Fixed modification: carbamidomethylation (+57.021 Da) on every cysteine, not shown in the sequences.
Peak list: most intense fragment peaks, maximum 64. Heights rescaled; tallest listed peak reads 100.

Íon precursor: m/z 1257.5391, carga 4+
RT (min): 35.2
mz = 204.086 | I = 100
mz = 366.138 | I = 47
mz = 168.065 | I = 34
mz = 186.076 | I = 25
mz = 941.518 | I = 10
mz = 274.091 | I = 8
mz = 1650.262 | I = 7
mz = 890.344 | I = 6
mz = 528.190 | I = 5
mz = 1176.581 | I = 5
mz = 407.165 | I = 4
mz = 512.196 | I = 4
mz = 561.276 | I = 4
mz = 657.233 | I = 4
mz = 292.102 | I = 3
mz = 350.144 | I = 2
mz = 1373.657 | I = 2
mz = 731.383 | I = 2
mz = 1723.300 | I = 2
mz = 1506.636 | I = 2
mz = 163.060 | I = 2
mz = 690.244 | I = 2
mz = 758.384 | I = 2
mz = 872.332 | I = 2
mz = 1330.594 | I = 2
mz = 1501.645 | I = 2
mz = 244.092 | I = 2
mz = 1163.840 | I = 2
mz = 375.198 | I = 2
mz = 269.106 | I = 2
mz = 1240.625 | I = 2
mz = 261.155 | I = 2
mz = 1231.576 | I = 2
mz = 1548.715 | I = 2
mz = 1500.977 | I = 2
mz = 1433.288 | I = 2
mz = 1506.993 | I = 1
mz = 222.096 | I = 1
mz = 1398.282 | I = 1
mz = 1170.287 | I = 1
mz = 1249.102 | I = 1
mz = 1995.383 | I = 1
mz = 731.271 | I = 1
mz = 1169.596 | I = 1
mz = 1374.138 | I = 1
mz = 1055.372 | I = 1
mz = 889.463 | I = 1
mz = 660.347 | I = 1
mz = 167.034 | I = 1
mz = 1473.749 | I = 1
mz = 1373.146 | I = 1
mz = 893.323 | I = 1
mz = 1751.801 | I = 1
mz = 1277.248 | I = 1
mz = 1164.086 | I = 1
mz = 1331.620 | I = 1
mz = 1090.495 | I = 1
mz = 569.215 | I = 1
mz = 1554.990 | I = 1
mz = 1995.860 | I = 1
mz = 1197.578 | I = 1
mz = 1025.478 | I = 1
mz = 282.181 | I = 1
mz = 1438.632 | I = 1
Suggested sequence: MHYDQSQPPYYNVTAM[Oxidation]NVPIAVWNGGK, glycosylated (about 1931 Da of glycan, composition uncertain) (highly likely, 90%)
Assignments:
mz = 204.086 | I = 100 | annotation = ox HexNAc
mz = 366.138 | I = 47 | annotation = ox HexHexNAc
mz = 168.065 | I = 34 | annotation = ox HexNAc-2H2O
mz = 186.076 | I = 25 | annotation = ox HexNAc-H2O
mz = 941.518 | I = 10 | annotation = y9
mz = 274.091 | I = 8 | annotation = n/a
mz = 1650.262 | I = 7 | annotation = Y1++
mz = 890.344 | I = 6 | annotation = b7
mz = 528.190 | I = 5 | annotation = ox Hex2HexNAc
mz = 1176.581 | I = 5 | annotation = n/a
mz = 407.165 | I = 4 | annotation = n/a
mz = 512.196 | I = 4 | annotation = ox HexHexNAcFuc
mz = 561.276 | I = 4 | annotation = y5
mz = 657.233 | I = 4 | annotation = n/a
mz = 292.102 | I = 3 | annotation = n/a
mz = 350.144 | I = 2 | annotation = n/a
mz = 1373.657 | I = 2 | annotation = n/a
mz = 731.383 | I = 2 | annotation = y7
mz = 1723.300 | I = 2 | annotation = Y1+Fuc++
mz = 1506.636 | I = 2 | annotation = n/a
mz = 163.060 | I = 2 | annotation = n/a
mz = 690.244 | I = 2 | annotation = n/a
mz = 758.384 | I = 2 | annotation = n/a
mz = 872.332 | I = 2 | annotation = b7-H2O
mz = 1330.594 | I = 2 | annotation = n/a
mz = 1501.645 | I = 2 | annotation = n/a
mz = 244.092 | I = 2 | annotation = internal DQ
mz = 1163.840 | I = 2 | annotation = n/a
mz = 375.198 | I = 2 | annotation = y4
mz = 269.106 | I = 2 | annotation = b2
mz = 1240.625 | I = 2 | annotation = n/a
mz = 261.155 | I = 2 | annotation = y3
mz = 1231.576 | I = 2 | annotation = n/a
mz = 1548.715 | I = 2 | annotation = Y0++
mz = 1500.977 | I = 2 | annotation = n/a
mz = 1433.288 | I = 2 | annotation = n/a
mz = 1506.993 | I = 1 | annotation = n/a
mz = 222.096 | I = 1 | annotation = n/a
mz = 1398.282 | I = 1 | annotation = n/a
mz = 1170.287 | I = 1 | annotation = n/a
mz = 1249.102 | I = 1 | annotation = n/a
mz = 1995.383 | I = 1 | annotation = n/a
mz = 731.271 | I = 1 | annotation = n/a
mz = 1169.596 | I = 1 | annotation = n/a
mz = 1374.138 | I = 1 | annotation = n/a
mz = 1055.372 | I = 1 | annotation = n/a
mz = 889.463 | I = 1 | annotation = n/a
mz = 660.347 | I = 1 | annotation = y6
mz = 167.034 | I = 1 | annotation = n/a
mz = 1473.749 | I = 1 | annotation = y14
mz = 1373.146 | I = 1 | annotation = n/a
mz = 893.323 | I = 1 | annotation = n/a
mz = 1751.801 | I = 1 | annotation = Y2++
mz = 1277.248 | I = 1 | annotation = n/a
mz = 1164.086 | I = 1 | annotation = n/a
mz = 1331.620 | I = 1 | annotation = n/a
mz = 1090.495 | I = 1 | annotation = n/a
mz = 569.215 | I = 1 | annotation = n/a
mz = 1554.990 | I = 1 | annotation = n/a
mz = 1995.860 | I = 1 | annotation = n/a
mz = 1197.578 | I = 1 | annotation = n/a
mz = 1025.478 | I = 1 | annotation = n/a
mz = 282.181 | I = 1 | annotation = internal PIA
mz = 1438.632 | I = 1 | annotation = b25-NH3++

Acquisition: Digestion protease: trypsin. Ions fragmented via HCD.